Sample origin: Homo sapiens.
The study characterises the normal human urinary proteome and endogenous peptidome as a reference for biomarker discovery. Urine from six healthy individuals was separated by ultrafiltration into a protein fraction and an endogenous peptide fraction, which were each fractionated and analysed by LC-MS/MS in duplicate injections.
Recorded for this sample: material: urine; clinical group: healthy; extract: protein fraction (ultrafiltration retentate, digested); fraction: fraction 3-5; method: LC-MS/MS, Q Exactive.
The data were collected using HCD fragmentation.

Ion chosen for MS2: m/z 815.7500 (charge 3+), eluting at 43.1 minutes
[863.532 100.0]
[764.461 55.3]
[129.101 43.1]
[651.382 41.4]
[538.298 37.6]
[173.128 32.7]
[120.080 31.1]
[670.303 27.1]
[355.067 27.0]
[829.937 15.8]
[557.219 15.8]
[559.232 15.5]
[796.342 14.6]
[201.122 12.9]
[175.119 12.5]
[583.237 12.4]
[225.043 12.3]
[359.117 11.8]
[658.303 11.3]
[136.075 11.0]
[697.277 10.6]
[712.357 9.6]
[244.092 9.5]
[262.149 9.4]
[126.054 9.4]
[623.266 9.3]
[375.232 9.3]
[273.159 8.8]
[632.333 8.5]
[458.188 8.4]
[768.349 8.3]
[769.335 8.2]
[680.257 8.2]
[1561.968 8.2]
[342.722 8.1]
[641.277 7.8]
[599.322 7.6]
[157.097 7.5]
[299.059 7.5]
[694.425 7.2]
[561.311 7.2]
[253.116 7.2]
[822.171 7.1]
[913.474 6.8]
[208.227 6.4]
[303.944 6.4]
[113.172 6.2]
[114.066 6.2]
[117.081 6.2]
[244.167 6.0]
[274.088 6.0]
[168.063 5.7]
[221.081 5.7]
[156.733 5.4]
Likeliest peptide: TVDNEVQPSGPEDNVVIIYLSR via the M+1 peak (90%)
Mods: none
Monoisotopic mass: 2443.2231 Da
Protein match: Immunoglobulin superfamily containing leucine-rich repeat protein (ISLR, O14498)
Location: 371-392
Taxon: Homo sapiens
Observed mass: 2444.228 Da (M+1 peak)
Stretches of unproven order: T1-V2, D3-E5, P8-V15
What each peak is: {"175.119": "y_1", "262.149": "y_2", "375.232": "y_3", "538.298": "y_4", "651.382": "y_5", "764.461": "y_6", "863.532": "y_7", "829.937": "y_15²⁺", "201.122": "b_2", "559.232": "b_5", "658.303": "b_6", "641.277": "b_6-NH3", "768.349": "b_7-H2O", "769.335": "b_7-NH3", "173.128": "a_2", "244.092": "internal NE", "359.117": "internal DNE", "458.188": "internal VDNE", "583.237": "internal PSGPED", "136.075": "Imm-Y"}